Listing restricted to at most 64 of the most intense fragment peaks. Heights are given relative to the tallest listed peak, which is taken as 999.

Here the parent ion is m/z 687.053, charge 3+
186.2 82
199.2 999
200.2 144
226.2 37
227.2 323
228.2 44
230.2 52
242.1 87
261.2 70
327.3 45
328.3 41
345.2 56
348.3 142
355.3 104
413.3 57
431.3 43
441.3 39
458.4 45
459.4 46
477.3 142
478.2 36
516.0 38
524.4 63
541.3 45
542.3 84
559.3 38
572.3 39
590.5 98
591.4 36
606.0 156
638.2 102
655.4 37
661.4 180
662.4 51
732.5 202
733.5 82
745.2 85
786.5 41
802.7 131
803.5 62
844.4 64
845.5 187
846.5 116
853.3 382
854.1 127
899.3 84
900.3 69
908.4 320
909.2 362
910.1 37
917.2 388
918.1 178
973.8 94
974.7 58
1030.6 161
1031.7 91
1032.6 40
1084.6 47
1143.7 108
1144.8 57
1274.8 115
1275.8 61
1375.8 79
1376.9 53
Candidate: IIQTDLTMLK(cam)LAALESNK 90%
Modifications: carbamidomethylation on K10
Monoisotopic mass: 2058.1395 Da
Intensity explained: 64%
Cleavages seen: 16 of 17
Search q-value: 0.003
Observed mass: 2058.137 Da
Stretches of unproven order: N17-K18
Annotation: 199.2: a2; 917.2: y16^2; 853.3: y15^2; 227.2: b2; 732.5: y7; 845.5: y8; 661.4: y6; 1030.6: y9; 477.3: y4; 348.3: y3; 802.7: y14^2; 846.5: y8 iso1; 1274.8: y11; 1143.7: y10; 355.3: b3; 638.2: y11^2; 590.5: y5; 973.8: y17^2; 1031.7: y9 iso1; 745.2: y13^2; 733.5: y7 iso1; 1375.8: y12; 261.2: y2; 1275.8: y11 iso1; 1144.8: y10 iso1; 1376.9: y12 iso1; 662.4: y6 iso1; 327.3: a3; 516.0: y9^2; 478.2: y4 iso1; 591.4: y5 iso1

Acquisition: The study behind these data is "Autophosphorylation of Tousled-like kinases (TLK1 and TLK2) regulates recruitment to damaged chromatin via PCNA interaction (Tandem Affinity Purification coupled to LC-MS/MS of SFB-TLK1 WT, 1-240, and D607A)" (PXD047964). Organism of origin: Homo sapiens. Recorded for this sample: strain: HEK293T; material: cells; treatment: tandem affinity purification with SFB-TLK1 bait; extract: streptavidin and S-protein affinity purified complexes. The enzyme used for digestion was trypsin. The measurements were made on Orbitrap Fusion Lumos. The fragment scans are low resolution (about ±0.5 m/z).